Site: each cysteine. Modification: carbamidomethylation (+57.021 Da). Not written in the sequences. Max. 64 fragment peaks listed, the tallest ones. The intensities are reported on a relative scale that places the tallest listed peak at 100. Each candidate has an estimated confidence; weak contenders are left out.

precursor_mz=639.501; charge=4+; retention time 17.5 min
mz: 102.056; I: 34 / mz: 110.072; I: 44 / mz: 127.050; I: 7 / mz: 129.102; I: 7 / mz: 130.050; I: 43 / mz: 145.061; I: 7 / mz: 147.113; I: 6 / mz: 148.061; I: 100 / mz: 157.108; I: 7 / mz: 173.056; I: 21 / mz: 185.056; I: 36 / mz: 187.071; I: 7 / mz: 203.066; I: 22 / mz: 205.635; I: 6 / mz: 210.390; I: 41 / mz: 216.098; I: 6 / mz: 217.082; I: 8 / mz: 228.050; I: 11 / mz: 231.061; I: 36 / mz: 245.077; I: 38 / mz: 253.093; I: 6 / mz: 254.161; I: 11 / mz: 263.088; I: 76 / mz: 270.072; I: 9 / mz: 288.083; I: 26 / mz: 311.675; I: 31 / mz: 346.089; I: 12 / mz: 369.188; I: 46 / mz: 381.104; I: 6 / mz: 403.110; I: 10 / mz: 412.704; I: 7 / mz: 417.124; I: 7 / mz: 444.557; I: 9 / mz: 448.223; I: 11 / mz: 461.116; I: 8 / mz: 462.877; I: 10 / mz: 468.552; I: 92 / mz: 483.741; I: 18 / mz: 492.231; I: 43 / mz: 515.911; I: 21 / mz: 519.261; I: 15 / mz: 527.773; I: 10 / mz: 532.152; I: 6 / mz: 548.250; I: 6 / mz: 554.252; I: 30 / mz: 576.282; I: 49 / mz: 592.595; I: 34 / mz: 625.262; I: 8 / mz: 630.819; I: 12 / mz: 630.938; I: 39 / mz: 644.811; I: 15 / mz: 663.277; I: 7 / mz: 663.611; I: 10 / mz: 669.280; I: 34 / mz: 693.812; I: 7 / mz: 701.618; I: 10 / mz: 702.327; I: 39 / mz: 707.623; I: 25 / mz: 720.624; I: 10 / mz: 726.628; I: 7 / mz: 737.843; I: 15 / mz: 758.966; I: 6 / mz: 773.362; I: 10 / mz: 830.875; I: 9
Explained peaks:
- y1 +E, 148.061
- y2 +D, 263.088
- b2 +RP, 254.161
- b3²⁺ +R, 205.635
- b5²⁺ +PD, 311.675
- b6²⁺ +D, 369.188
- b7²⁺ +S, 412.704
- b8²⁺ +A, 448.223
- b9²⁺ +A, 483.741
- b10²⁺ +A, 519.261
- b11²⁺ +N, 576.282
- b12²⁺ +H, 644.811
- b13²⁺ +D, 702.327
- b13³⁺, 468.552
- b14²⁺ +A, 737.843
- b14³⁺, 492.231
- b15²⁺ +A, 773.362
- b15³⁺, 515.911
- b16²⁺ +D, 830.875
- b16³⁺, 554.252
- b17³⁺ +D, 592.595
- b18³⁺ +D, 630.938
- b19³⁺ +D, 669.280
- b20³⁺ +D, 707.623
- b21³⁺ +G, 726.628
- y1-H2O, 130.050
- y2-H2O, 245.077
- y4-H2O, 417.124
- y5-H2O, 532.152
- b13-NH3²⁺, 693.812
- internal-DG-CO, 145.061
- internal-DG, 173.056
- internal-DS-H2O, 185.056
- internal-DA, 187.071
- internal-DS, 203.066
- internal-DD, 231.061
- internal-HD, 253.093
- internal-DDG, 288.083
- internal-DDD, 346.089
- internal-DDDG, 403.110
- internal-DDDD, 461.116
- imm. E, 102.056
- imm. H, 110.072
Call: RPRPDDSAAANHDAADDDDDGDDE (confident, 99%)
Share of listed intensity explained: 85%
Bonds covered: 21 of 23
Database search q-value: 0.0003
Source protein: High mobility group protein (A0A1I8IJA4)
Residues: 172-195
Organism: Macrostomum lignano

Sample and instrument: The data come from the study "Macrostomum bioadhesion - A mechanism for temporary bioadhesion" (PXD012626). Biological source: Macrostomum lignano. The sample: strain: DV1; material: tail tissue; extract: deglycosylated. The sample was digested using trypsin. Setup: Q Exactive, HCD.